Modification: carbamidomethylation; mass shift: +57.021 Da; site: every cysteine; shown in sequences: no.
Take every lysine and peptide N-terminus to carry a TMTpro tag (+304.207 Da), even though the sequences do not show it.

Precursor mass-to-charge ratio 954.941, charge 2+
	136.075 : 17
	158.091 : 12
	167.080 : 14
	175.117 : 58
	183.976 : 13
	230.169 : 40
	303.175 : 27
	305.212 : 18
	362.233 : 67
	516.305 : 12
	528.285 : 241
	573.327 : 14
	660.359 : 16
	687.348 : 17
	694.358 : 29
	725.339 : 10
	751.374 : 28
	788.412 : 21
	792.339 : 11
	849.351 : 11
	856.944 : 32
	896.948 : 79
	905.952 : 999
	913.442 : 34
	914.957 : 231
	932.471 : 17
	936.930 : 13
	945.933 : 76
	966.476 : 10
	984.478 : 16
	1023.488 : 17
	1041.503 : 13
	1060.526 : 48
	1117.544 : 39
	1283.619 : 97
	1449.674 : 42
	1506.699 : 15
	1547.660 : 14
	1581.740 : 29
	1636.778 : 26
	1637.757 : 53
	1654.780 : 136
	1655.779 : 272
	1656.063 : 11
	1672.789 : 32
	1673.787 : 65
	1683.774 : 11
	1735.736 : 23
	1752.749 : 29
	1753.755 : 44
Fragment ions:
158.09  y1-NH3
175.12  y1
303.18  y3
305.21  whole tag
362.23  b1
516.31  b3
528.29  y5
573.33  b4
660.36  b5
694.36  y7-H3PO4
725.34  y16-H3PO4^2
751.37  y8-H3PO4
788.41  b6
792.34  y7
849.35  y8
905.95  prec-H3PO4^2
932.47  b8
945.93  prec-H2O^2
966.48  y10-H3PO4
1023.49  y11-H3PO4
1060.53  b9
1117.54  b10
1283.62  b12-H3PO4
1449.67  y16-H3PO4
1547.66  y16
1636.78  b16-H3PO4
Sequences that fit: {"GPGGSQGSQGPS(ph)PQGAR": "99%"}
PTMs: phosphorylation on S12
Calculated monoisotopic mass: 1907.8812 Da
Bonds covered: 11 of 16
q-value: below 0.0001

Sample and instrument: Organisms in this study: Homo sapiens and Bos taurus. Cleaved with trypsin. The peptide ions were fragmented by HCD; the mass spectrometer was Orbitrap Ascend.